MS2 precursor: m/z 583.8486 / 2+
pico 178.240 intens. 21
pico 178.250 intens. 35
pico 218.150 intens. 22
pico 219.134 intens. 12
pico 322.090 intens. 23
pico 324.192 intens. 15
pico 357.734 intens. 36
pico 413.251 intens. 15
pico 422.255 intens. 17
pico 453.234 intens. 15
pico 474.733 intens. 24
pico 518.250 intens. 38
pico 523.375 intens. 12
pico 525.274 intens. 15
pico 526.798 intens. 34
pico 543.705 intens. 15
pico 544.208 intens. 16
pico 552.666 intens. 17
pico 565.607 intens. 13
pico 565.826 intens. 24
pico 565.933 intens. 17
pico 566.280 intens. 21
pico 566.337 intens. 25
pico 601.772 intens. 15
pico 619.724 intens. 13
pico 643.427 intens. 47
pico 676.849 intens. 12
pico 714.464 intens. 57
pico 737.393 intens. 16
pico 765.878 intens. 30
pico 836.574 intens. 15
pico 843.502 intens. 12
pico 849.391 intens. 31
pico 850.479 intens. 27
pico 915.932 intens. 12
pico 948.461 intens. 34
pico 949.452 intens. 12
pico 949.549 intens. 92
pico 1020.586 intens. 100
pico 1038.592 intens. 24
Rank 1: [Gln->pyro-Glu]-QLVEAGRLVAK
Estimated probability: 0.99
Mods: cyclisation to pyroglutamate on the N-terminus; Formula: C52H91N15O15; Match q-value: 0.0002; Precursor neutral mass: 1165.683 Da; Stretches of unproven order: Q1-V3, G6-R7
Annotated peaks: y2 +AK = 218.150 | y6 = 643.427 | y7 +A = 714.464 | y7^2 = 357.734 | y8 +E = 843.502 | y8^2 = 422.255 | b3 +[Gln->pyro-Glu]-QLV = 324.192 | b4 +E = 453.234 | b7 +AGR = 737.393 | b8 +L = 850.479 | b9 +V = 949.549 | b10 +A = 1020.586 | y8-H2O^2 = 413.251

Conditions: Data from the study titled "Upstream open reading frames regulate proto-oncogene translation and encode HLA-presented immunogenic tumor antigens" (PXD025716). Sample species: Homo sapiens. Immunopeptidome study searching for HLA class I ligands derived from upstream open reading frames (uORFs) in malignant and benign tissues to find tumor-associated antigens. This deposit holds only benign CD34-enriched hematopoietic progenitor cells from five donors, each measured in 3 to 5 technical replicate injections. Sample conditions: material: CD34-enriched hematopoietic progenitor cells from mobilized blood; clinical group: benign (no hematological malignancy); extract: HLA class I peptides (W6/32 immunoaffinity); method: nano-LC-MS/MS, Orbitrap Fusion Lumos, CID, positive. No protease was added before measurement. The data were collected using CID fragmentation.